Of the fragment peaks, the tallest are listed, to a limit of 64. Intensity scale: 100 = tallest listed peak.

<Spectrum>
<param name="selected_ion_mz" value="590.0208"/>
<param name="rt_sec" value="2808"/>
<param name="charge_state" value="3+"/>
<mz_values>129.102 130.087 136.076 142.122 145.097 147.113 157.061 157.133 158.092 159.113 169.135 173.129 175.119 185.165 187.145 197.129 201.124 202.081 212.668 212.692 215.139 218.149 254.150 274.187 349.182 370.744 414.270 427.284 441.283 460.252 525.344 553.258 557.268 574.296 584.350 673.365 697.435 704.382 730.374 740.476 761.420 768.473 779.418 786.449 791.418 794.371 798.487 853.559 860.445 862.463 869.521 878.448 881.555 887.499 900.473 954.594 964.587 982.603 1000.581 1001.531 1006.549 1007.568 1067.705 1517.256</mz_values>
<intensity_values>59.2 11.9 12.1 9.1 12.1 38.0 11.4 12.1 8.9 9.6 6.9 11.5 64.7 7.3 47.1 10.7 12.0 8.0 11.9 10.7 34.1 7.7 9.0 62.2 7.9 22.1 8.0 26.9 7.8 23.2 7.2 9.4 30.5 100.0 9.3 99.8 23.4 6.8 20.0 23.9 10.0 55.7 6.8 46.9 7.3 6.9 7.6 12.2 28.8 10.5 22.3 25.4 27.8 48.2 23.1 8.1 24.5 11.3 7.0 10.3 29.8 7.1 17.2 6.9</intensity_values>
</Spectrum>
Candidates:
  LKRGELALTLVNGEVR [confident, 98%]
Modified residues: none | Chemical formula: C77H138N24O23 | Share of listed intensity explained: 57% | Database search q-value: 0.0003 | Residues whose order the peaks leave open: L1-E5, G13-E14
Identified fragments:
158.092,y1-NH3
175.119,y1
187.145,int. LT-CO
197.129,int. LT-H2O
215.139,int. LT
274.187,y2
441.283,b8²⁺
460.252,y4
557.268,y5-NH3
574.296,y5
584.350,b5
673.365,y6
697.435,b6
740.476,a7
768.473,b7
786.449,y7
853.559,a8
881.555,b8
887.499,y8
964.587,b9-H2O
982.603,b9
1000.581,y9

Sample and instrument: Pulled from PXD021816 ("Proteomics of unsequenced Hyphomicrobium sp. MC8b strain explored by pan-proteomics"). The specimen is from Hyphomicrobium sp. MC8b. Experimental condition: strain: MC8b; material: cells; medium: mineral minimal medium; time: exponential phase; genome: PRJEB40967. The proteins were cleaved with trypsin. Acquired on Q Exactive HF.